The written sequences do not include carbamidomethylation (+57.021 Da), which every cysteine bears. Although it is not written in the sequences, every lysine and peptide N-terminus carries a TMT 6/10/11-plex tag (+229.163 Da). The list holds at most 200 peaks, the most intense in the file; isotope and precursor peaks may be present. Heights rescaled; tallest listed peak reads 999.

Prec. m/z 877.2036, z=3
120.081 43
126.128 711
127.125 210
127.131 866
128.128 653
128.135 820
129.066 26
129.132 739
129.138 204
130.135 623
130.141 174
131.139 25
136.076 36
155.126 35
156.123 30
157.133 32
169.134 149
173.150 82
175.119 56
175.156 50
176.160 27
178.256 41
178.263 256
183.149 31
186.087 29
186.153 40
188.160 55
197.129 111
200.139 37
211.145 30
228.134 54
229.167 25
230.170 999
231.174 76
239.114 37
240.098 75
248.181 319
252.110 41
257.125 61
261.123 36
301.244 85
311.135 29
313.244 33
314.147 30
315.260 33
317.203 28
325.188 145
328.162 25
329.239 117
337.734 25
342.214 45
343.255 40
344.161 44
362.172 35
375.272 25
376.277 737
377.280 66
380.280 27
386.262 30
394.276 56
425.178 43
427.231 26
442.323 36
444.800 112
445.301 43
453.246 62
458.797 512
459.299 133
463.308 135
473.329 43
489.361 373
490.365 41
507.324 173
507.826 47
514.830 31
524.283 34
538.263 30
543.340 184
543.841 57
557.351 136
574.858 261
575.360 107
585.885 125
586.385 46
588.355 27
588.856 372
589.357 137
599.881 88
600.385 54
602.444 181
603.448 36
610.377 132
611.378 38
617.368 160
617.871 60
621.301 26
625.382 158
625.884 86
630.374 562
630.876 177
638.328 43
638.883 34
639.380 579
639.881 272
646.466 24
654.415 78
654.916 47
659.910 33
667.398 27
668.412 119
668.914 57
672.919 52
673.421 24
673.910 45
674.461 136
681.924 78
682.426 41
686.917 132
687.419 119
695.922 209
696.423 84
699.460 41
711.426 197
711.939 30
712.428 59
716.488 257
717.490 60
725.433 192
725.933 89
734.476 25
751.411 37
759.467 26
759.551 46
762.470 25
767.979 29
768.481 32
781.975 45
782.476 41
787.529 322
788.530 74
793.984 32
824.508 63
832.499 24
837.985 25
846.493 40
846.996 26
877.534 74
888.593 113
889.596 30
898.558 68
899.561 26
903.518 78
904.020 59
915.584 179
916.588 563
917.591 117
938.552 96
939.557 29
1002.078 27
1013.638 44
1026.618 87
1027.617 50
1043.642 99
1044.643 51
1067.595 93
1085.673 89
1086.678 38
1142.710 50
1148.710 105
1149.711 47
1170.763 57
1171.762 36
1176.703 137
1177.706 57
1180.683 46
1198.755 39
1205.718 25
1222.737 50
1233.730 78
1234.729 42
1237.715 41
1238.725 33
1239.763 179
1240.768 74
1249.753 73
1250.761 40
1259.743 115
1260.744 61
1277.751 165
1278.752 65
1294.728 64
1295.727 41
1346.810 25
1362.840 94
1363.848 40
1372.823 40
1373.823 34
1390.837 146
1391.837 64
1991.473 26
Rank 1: SKLEPYTLPVQQANLIK
Probability: 0.99
Matched intensity: 71%; Backbone bonds with an ion: 16 of 16
Peak labels: reporter ion (126.13) | reporter ion (127.13) | reporter ion (127.13) | reporter ion (128.13) | reporter ion (128.14) | reporter ion (129.13) | reporter ion (129.14) | reporter ion (130.14) | reporter ion (130.14) | reporter ion (131.14) | imm Y (136.08) | internal-PV-28 (169.13) | internal-LP-28 (183.15) | internal-AN (186.09) | internal-PV (197.13) | internal-VQ-28 (200.14) | internal-LP (211.15) | internal-VQ (228.13) | intact tag (230.17) | intact tag 13C (231.17) | internal-QQ (257.13) | internal-PY (261.12) | internal-QAN (314.15) | b1 (317.20) | internal-PVQ (325.19) | internal-QQA (328.16) | b2^2 (337.73) | internal-PYT-18 (344.16) | internal-PYT (362.17) | y1 (376.28) | y1 13C (377.28) | b3^2 (394.28) | internal-VQQA (427.23) | internal-PVQQ (453.25) | b4^2 (458.80) | b4^2 13C (459.30) | y2 (489.36) | y2 13C (490.37) | b5^2 (507.32) | b5^2 13C (507.83) | internal-PVQQA (524.28) | b6^2 (588.86) | b6^2 13C (589.36) | y3 (602.44) | y3 13C (603.45) | b7-18^2 (630.37) | b7-18^2 13C (630.88) | internal-PVQQAN (638.33) | b7^2 (639.38) | b7^2 13C (639.88) | a2 (646.47) | y10-17^2 (668.41) | y10-17^2 13C (668.91) | b2 (674.46) | b8-18^2 (686.92) | b8-18^2 13C (687.42) | b8^2 (695.92) | b8^2 13C (696.42) | y4-17 (699.46) | y4 (716.49) | y4 13C (717.49) | a3 (759.55) | y5 (787.53) | y5 13C (788.53) | b10^2 (793.98) | a4 (888.59) | a4 13C (889.60) | y6-17 (898.56) | y6-17 13C (899.56) | y6 (915.58) | b4 (916.59) | b4 13C (917.59) | b5 (1013.64) | y7-17 (1026.62) | y7-17 13C (1027.62) | y7 (1043.64) | y7 13C (1044.64) | y8 (1142.71) | a6 (1148.71) | a6 13C (1149.71) | b6 (1176.70) | b6 13C (1177.71) | y9-17 (1222.74) | y9 (1239.76) | y9 13C (1240.77) | a7 (1249.75) | a7 13C (1250.76) | b7-18 (1259.74) | b7-18 13C (1260.74) | b7 (1277.75) | b7 13C (1278.75) | a8 (1362.84) | a8 13C (1363.85) | b8-18 (1372.82) | b8-18 13C (1373.82) | b8 (1390.84) | b8 13C (1391.84)

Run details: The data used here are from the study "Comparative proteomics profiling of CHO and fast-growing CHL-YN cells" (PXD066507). Species: Cricetulus griseus. Recorded for this sample: tmt channels: CHO-K1-IgG cells, CHL-YN-IgG cells, lung tissue (triplicates); fraction: 24. Peptides were generated by digestion with trypsin. Tandem mass spectra were obtained on Orbitrap Fusion Lumos by means of HCD fragmentation.